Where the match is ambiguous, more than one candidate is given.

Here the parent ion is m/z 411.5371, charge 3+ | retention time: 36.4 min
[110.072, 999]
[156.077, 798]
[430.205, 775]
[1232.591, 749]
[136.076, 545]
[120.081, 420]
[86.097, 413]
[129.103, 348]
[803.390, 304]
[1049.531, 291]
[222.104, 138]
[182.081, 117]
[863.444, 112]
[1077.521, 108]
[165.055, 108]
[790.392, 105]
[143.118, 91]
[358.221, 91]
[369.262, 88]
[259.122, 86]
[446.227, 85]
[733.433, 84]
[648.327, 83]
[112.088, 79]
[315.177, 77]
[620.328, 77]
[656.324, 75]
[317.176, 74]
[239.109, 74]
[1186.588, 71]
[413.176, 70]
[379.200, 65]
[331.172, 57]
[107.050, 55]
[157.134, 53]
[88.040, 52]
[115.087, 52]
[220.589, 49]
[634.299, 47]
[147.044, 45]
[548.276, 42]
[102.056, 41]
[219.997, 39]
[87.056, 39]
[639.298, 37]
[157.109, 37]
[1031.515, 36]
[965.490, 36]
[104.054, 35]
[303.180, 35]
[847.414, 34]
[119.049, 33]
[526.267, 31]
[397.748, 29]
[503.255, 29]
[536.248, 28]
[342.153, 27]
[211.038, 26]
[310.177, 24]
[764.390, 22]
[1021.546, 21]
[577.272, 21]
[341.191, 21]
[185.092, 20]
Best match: RSADFGRTWH
Match probability: 99%
Modified residues: none; Chemical formula: C54H77N19O15; Calculated monoisotopic mass: 1231.5847 Da; Precursor mass error: +3.9 ppm; Explained intensity: 60%; Backbone bonds with an ion: 7 of 9; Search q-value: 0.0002; Source protein: Laminin subunit beta-2 (LAMB2, P55268)
Ion assignments: 156.077: y_1 | 342.153: y_2 | 222.104: y_3++ | 656.324: y_5 | 803.390: y_6 | 315.177: b_3 | 430.205: b_4 | 577.272: b_5 | 634.299: b_6 | 790.392: b_7 | 446.227: b_8++ | 1077.521: b_9 | 639.298: y_5-NH3 | 413.176: b_4-NH3 | 1049.531: a_9 | 1232.591: parent | 88.040: imm(D) | 110.072: imm(H) | 112.088: imm(R-NH3) | 120.081: imm(F)

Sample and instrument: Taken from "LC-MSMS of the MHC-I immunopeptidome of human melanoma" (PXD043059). Sample: Homo sapiens. Experimental condition: extract: MHC class I immunoprecipitated peptides. Keep in mind that nobody digested this sample with a protease before measuring it. The instrument was orbitrap.